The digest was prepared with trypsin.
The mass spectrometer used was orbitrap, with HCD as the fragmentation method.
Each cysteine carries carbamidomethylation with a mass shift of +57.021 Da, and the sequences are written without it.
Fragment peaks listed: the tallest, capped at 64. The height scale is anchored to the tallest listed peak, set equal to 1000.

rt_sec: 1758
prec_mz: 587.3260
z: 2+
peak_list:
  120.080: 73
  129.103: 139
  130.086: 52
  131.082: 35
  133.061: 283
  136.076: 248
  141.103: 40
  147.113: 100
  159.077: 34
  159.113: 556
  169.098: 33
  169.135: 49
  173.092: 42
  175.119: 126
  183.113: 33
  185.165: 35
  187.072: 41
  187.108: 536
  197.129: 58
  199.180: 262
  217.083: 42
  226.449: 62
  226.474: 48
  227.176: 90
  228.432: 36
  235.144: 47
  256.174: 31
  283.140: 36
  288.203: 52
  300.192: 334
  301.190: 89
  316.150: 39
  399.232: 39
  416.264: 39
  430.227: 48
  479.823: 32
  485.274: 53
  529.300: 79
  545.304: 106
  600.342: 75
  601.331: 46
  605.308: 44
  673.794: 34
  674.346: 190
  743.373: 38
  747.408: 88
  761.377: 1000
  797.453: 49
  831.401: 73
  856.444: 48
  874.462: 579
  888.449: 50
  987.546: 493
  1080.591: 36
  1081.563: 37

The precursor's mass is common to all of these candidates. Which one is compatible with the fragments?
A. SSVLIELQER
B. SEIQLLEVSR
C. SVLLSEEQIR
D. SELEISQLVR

C, namely SVLLSEEQIR. Matched b and y fragment ions: 3 for A, 2 for B, 10 for C and 2 for D.

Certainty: 0.99
Ion assignments:
y1 175.119
y2 288.203
y3 416.264
y4 545.304
y5 674.346
y6 761.377
y7 874.462
y8 987.546
b2 187.108
b3 300.192
y3-NH3 399.232
y6-H2O 743.373
y7-H2O 856.444
y8-H2O^2+ 485.274
b2-H2O 169.098
a2 159.113
internal LL-CO 199.180
internal SE 217.083
internal LL 227.176